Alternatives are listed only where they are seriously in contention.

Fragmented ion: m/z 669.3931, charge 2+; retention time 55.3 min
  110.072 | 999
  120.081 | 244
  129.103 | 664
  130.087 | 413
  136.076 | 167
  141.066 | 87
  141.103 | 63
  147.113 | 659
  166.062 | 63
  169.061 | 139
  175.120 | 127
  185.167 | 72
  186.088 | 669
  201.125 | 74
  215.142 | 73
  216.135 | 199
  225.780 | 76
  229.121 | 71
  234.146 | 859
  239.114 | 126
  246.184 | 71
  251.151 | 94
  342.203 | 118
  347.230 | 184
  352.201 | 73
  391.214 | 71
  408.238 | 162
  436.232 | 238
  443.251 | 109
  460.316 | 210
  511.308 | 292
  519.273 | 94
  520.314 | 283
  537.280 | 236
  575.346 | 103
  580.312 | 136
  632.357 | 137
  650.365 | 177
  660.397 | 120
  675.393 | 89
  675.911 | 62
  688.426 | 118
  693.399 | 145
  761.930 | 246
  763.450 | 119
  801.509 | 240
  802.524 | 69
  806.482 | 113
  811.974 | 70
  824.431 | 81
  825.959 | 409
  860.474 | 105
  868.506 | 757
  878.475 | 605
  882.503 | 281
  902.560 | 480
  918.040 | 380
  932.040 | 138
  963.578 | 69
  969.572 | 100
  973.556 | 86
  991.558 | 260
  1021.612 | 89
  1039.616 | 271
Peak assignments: 147.113 = y(1); 234.146 = y(2); 347.230 = y(3); 460.316 = y(4); 575.346 = y(5); 688.426 = y(6); 801.509 = y(7); 902.560 = y(8); 1039.616 = y(9); 520.314 = y(9)^2+; 186.088 = b(2); 436.232 = b(4); 537.280 = b(5); 650.365 = b(6); 763.450 = b(7); 878.475 = b(8); 991.558 = b(9); 129.103 = y(1)-H2O; 130.087 = y(1)-NH3; 216.135 = y(2)-H2O; 1021.612 = y(9)-H2O; 511.308 = y(9)-H2O^2+; 169.061 = b(2)-NH3; 519.273 = b(5)-H2O; 632.357 = b(6)-H2O; 973.556 = b(9)-H2O; 408.238 = a(4); 201.125 = internal LS; 215.142 = internal TL; 229.121 = internal LD; 239.114 = internal HT; 251.151 = internal IH; 342.203 = internal LLD; 352.201 = internal IHT; 443.251 = internal TLLD; 110.072 = imm. H
Suggested sequence: ANIHTLLDLLSK - secure
Modifications: none
Molecular formula: C60H104N16O18
Calculated mass: 1336.7715 Da
Precursor error: +0.1 ppm
Measured neutral mass: 1336.772 Da
Order taken from the database: A1-N2

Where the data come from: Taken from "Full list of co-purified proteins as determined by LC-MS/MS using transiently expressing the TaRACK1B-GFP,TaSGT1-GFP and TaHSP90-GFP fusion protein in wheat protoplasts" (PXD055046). Taxonomy: Triticum aestivum. Experimental condition: material: protoplasts; genotype: transient expression of TaSGT1-GFP; treatment: bait TaSGT1-GFP; time: 16 h after transfection; extract: immunoprecipitation eluate. The digest was prepared with trypsin. Fragmentation method: HCD.